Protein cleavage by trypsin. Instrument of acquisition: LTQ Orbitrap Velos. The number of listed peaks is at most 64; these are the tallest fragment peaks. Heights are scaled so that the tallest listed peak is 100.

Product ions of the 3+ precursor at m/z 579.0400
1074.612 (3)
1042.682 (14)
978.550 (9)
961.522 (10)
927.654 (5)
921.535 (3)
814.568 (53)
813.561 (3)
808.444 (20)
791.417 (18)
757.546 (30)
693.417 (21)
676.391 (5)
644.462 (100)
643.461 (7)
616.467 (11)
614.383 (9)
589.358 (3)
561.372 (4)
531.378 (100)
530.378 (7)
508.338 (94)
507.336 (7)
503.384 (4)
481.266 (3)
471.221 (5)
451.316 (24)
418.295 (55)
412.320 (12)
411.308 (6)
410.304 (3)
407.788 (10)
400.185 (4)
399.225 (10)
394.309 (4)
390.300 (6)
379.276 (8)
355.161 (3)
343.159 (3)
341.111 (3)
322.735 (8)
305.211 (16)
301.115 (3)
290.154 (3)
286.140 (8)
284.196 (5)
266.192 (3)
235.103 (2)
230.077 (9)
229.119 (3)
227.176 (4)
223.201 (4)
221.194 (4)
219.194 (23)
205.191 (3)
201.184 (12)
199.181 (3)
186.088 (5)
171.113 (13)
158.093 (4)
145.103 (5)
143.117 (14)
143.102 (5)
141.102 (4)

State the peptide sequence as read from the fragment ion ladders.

Precursor m/z 579.0400 at 3+ works out to 1734.098 Da neutral mass.

With water plus a proton (19.018) as the starting point, the y ladder from the C-terminus reads:
y1 451.316: +432.298 = K(+304.21)
y2 508.338: +57.022 = G
y4 693.417: +185.079 = possibly A + N, or G + Q (order not shown)
y5 808.444: +115.027 = D
y6 921.535: +113.091 = L/I
y7 978.550: +57.015 = G
What is left from the last y ion to MH+: 756.56 = residues not identified by this step

b series, N-terminal end first, starting from the mass of a proton (1.007):
b1 418.295: +417.288 = L/I with the terminal +304.21
b2 531.378: +113.083 = L/I
b3 644.462: +113.084 = L/I
b4 757.546: +113.084 = L/I
b5 814.568: +57.022 = G
b6 927.654: +113.086 = L/I
b7 1042.682: +115.028 = D

These singly charged ions give only part of the sequence: (+304.21)-LLLLGLD<185.079>GK(+304.21). I and L are not distinguished.

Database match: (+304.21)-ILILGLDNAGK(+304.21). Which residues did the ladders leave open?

185.079 = NA (calculated 185.080)
The whole peptide comes to 1734.086 Da, against 1734.098 measured.

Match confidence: high, 90%
Other candidates: (+304.21)-LLLLGLDNAGK(+304.21) (very low, 10%)
Peak identities for the leading candidate: b2 (531.378), b3 (644.462), y2 (508.338), b1 (418.295), b5 (814.568), b4 (757.546), y1 (451.316), y4 (693.417), y5 (808.444), y5-NH3 (791.417), intact tag (305.211), b7 (1042.682), internal-LG-CO (143.117), internal-LG (171.113), a3 (616.467), y7-NH3 (961.522), internal-LGLD (399.225), internal-DN (230.077), y7 (978.550), internal-GLD (286.140), a1 (390.300), internal-ILG (284.196), y4-NH3 (676.391), internal-NA (186.088), b6 (927.654), a2 (503.384), internal-NA-CO (158.093), internal-LI (227.176), internal-LD (229.119), internal-DNA (301.115), y8-NH3 (1074.612), internal-LDN (343.159), y6 (921.535), y7-NH3^2 (481.266), internal-LI-CO (199.181)